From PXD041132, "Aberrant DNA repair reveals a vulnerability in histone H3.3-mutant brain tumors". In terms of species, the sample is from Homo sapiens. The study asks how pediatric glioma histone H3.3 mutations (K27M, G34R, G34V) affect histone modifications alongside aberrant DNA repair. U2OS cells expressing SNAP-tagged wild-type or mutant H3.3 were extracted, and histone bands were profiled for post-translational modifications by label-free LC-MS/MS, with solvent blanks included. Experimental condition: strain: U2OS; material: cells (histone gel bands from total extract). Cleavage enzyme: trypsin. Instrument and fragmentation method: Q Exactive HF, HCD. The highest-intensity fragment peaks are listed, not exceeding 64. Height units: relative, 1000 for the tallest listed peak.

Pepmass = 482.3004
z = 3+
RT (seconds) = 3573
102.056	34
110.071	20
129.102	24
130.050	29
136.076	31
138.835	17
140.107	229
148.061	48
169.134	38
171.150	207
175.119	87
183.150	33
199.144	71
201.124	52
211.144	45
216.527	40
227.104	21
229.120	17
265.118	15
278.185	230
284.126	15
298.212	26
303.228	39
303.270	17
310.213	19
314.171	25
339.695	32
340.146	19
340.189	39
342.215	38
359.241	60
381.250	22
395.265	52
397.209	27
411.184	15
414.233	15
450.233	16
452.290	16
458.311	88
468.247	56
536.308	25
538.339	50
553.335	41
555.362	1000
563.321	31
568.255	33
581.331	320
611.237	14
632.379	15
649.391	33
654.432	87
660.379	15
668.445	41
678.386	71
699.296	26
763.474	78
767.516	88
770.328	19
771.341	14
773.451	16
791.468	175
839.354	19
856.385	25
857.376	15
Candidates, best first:
1. (prop)-KGPELPLVPVK(prop)R | less likely, 30%
2. K(prop)GPELPLVPVK(prop)R | less likely, 30%
Observed mass: 1443.879 Da
Peak assignments for the first candidate:
175.119,y1
359.241,y2
458.311,y3
555.362,y4
278.185,y4(2+)
654.432,y5
767.516,y6
468.247,b4
581.331,b5
678.386,b6
339.695,b6(2+)
791.468,b7
342.215,y2-NH3
538.339,y4-NH3
450.233,b4-H2O
563.321,b5-H2O
660.379,b6-H2O
773.451,b7-H2O
553.335,a5
763.474,a7
183.150,LP-CO internal
211.144,LP internal
227.104,PE internal
284.126,GPE internal
310.213,PLV internal
340.189,PEL internal
381.250,PVK(prop) internal
397.209,GPEL internal
649.391,PELPLV internal
102.056,immonium E